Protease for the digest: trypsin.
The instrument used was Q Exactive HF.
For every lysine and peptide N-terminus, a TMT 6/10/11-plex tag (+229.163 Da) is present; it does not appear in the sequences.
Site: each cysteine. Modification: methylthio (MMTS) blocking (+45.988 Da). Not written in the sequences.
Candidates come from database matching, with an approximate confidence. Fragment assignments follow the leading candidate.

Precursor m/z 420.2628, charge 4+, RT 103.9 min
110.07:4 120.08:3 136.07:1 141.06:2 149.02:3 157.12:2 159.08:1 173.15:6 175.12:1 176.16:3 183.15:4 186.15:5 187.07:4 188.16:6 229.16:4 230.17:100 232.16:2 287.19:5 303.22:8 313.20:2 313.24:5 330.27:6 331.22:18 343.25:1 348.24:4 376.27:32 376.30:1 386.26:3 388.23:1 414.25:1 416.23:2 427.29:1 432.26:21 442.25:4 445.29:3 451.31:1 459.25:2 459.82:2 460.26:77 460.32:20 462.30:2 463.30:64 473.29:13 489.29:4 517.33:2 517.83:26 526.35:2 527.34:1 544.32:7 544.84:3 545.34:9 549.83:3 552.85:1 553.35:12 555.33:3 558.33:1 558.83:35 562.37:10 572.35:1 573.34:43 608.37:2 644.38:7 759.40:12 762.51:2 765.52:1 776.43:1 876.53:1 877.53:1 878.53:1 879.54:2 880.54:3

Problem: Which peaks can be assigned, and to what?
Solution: 159.08 (int. AD-CO) | 187.07 (int. AD) | 230.17 (intact tag) | 232.16 (y2^2) | 303.22 (a1) | 331.22 (b1) | 376.27 (y1) | 432.26 (a2) | 442.25 (b2-H2O) | 445.29 (y2-H2O) | 451.31 (y4-H2O^2) | 460.26 (b2) | 460.32 (y4^2) | 463.30 (y2) | 473.29 (int. DK) | 517.83 (y5^2) | 544.32 (int. ADK) | 544.84 (y6-NH3^2) | 545.34 (a3) | 549.83 (b6-H2O^2) | 553.35 (y6^2) | 555.33 (b3-H2O) | 558.83 (b6^2) | 562.37 (y3) | 572.35 (int. DKV) | 573.34 (b3) | 608.37 (b7^2) | 644.38 (b4) | 759.40 (b5)

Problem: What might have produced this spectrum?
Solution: TELADKVSK
How sure: very strong
Runners-up: -

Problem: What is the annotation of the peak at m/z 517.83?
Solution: The signal at m/z 517.83 is annotated y5^2: the last 5 residues (DKVSK), charge 2+.

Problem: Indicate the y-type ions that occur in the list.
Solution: y1, y2, y3, y4, y5 and y6.

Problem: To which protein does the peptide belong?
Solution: Myosin-9 (Myh9, Q62812, Rattus norvegicus), residues 1269 to 1277.